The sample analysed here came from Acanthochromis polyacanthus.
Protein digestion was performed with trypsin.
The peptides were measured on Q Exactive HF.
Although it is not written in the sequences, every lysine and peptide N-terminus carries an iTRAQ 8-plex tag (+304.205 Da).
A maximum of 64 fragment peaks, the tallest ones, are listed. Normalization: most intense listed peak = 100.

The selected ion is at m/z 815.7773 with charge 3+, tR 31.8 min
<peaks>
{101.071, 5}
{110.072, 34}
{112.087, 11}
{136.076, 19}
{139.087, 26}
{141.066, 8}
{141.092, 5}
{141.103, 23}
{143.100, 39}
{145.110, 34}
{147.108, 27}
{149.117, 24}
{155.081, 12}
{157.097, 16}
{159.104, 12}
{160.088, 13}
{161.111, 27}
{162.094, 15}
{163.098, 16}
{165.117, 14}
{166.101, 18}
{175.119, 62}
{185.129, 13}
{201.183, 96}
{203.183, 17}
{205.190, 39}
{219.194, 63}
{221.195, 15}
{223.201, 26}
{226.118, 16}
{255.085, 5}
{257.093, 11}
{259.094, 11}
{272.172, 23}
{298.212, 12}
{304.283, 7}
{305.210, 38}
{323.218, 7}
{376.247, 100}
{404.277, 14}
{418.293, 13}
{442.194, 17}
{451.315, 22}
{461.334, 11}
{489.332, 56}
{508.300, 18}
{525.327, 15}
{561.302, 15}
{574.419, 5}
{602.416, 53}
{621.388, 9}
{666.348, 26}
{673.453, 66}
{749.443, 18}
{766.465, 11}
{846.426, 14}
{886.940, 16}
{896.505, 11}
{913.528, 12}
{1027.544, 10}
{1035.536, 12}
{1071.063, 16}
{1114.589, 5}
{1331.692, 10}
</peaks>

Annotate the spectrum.
175.119 is y1+ +R | 272.172 is y2+ +P | 525.327 is y4+ +PR | 766.465 is y7+ +GAL | 913.528 is y8+ +F | 1331.692 is y12+ | 666.348 is y12++ | 886.940 is y17++ | 1035.536 is y20++ +LLA | 376.247 is b1+ +A | 489.332 is b2+ +L | 602.416 is b3+ +L | 673.453 is b4+ +A | 508.300 is y4-NH3+ | 621.388 is y5-NH3+ | 749.443 is y7-NH3+ | 896.505 is y8-NH3+ | 1027.544 is y9-NH3+ | 461.334 is a2+ | 574.419 is a3+ | 226.118 is int APG | 298.212 is int LLA | 442.194 is int PGATD | 112.087 is Imm-R-NH3 | 305.210 is tag ion

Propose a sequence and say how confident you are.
{"ALLAPGATDGTEMFGALPRPR": 0.99}

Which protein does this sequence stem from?
AKT1 substrate 1 (proline-rich) (A0A3Q1HVH9), residues 322 to 342.